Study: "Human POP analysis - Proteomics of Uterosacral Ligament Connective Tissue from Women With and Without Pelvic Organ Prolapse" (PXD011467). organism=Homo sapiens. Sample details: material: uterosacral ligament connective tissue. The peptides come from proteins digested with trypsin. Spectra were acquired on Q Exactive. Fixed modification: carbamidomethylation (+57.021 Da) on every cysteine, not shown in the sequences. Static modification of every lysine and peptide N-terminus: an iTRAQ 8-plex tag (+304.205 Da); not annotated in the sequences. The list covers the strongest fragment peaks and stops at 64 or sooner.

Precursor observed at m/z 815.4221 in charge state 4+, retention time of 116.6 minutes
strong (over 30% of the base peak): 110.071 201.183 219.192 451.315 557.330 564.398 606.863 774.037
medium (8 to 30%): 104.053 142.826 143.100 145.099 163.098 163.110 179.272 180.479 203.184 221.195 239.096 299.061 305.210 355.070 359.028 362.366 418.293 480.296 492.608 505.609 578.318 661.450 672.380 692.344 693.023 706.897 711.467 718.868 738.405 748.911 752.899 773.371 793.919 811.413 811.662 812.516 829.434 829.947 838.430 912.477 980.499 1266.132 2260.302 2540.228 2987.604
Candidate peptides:
1. LVRPEVDVMCTAFHDNEETFLK, probability 0.99
Formula: C130[13C]14H228N36[15N]2O43S2 | Monoisotopic mass: 3257.6674 Da | Error: -2.5 ppm | Cleavages seen: 13 of 21 | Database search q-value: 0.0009 | Organism: Homo sapiens | Measured neutral mass: 3257.659 Da | Residues whose order the peaks leave open: V2-D7, C10-A12, N16-E17
Interpreted peaks:
imm. M	104.053
imm. H	110.071
intact tag	305.210
b1	418.293
y1	451.315
b7++	557.330
y2	564.398
b8++	606.863
b9++	672.380
b15+++	692.344
y3	711.467
y9++	718.868
b17+++	773.371
b11-H2O++	793.919
y4	812.516
b12-H2O++	829.434
b12++	838.430
b14++	980.499